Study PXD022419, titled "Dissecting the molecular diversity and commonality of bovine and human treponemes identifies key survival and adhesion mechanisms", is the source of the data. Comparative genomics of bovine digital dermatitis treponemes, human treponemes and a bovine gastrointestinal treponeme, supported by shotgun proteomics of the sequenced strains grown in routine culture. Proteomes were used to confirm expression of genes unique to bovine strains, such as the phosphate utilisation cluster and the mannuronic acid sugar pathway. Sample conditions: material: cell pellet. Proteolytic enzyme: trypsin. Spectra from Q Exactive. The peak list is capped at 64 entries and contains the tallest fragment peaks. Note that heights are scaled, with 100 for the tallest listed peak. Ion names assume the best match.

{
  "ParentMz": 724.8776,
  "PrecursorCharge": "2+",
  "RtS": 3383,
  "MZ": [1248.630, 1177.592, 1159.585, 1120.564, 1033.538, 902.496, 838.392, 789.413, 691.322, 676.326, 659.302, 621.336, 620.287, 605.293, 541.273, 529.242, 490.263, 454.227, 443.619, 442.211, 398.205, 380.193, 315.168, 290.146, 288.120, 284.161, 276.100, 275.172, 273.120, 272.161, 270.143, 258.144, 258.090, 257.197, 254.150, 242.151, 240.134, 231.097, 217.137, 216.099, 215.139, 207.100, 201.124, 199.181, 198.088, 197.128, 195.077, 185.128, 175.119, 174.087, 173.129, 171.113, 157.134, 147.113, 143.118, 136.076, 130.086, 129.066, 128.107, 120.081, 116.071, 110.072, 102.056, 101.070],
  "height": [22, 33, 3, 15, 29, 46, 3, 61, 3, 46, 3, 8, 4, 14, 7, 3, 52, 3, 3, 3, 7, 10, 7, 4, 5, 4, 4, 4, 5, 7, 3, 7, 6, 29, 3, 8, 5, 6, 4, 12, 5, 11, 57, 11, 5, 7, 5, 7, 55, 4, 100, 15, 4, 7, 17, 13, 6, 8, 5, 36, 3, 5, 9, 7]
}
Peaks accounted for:
* 101.070 = internal-AG-CO
* 129.066 = internal-AG
* 157.134 = internal-LA-CO
* 173.129 = a2+
* 175.119 = y1+
* 185.128 = internal-LA
* 198.088 = internal-AGS-H2O
* 201.124 = b2+
* 216.099 = internal-AGS
* 242.151 = internal-LAG
* 254.150 = b3-H2O+
* 258.090 = internal-GSM-H2O
* 272.161 = b3+
* 273.120 = y2-NH3+
* 276.100 = internal-GSM
* 288.120 = internal-ADT
* 290.146 = y2+
* 398.205 = b5-H2O+
* 490.263 = y4+
* 529.242 = b6-H2O+
* 605.293 = y5+
* 659.302 = y6-NH3+
* 676.326 = y6+
* 789.413 = y7+
* 902.496 = y8+
* 1033.538 = y9+
* 1120.564 = y10+
* 1177.592 = y11+
* 1248.630 = y12+
Call: SLAGSMLIADTVDR (very high)
Molecular formula: C60H105N17O22S
Calculated mass: 1447.7341 Da
Precursor error: +4.5 ppm